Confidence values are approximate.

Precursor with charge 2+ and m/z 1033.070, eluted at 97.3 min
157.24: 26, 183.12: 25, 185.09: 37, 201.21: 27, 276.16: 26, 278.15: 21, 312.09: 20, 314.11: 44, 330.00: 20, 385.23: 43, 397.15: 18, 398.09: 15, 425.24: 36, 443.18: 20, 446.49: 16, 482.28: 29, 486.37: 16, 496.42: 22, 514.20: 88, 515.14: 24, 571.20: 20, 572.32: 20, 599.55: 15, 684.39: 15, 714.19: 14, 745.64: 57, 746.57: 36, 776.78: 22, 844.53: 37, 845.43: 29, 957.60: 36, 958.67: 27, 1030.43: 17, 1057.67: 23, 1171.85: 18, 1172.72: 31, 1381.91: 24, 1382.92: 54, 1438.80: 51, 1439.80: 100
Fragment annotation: b5 = 514.20, y7 = 745.64, y14 = 1438.80, b3 = 314.11, b4 = 385.23, b2 = 185.09, y8 = 844.53, y9 = 957.60, y7 isotope = 746.57, y9 isotope = 958.67, y2 = 276.16, a2 = 157.24, y13 = 1381.91, b5 isotope = 515.14, y15^2 = 776.78, b5-H2O = 496.42, y11 = 1171.85, a5 = 486.37, y4 = 446.49, a6 = 599.55, b7 = 684.39
Suggested sequence: AIEAELGPIDVLVNNAGITR
ID confidence: high, 99%
Also possible: none close
Modifications: none | Calculated mass: 2064.1215 Da | Matched intensity: 56% | Backbone bonds with an ion: 12 of 19 | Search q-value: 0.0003 | Source protein: Acetoacetyl-CoA reductase (phbB, A0A1S1P0X8) | Protein's organism: Methylorubrum extorquens | Residues the ladder does not order: A1-I2, P8-I9, D10-V11, N14-A16, G17-I18, T19-R20

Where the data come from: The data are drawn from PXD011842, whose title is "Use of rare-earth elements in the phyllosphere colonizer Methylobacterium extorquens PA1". Origin (species): Methylorubrum extorquens PA1. Experimental condition: strain: PA1; material: bacterial cells. The proteins had been digested by trypsin. Mass spectrometer: Orbitrap Fusion. Fragmentation method: HCD. Expect fragment mass errors of up to 0.5 m/z.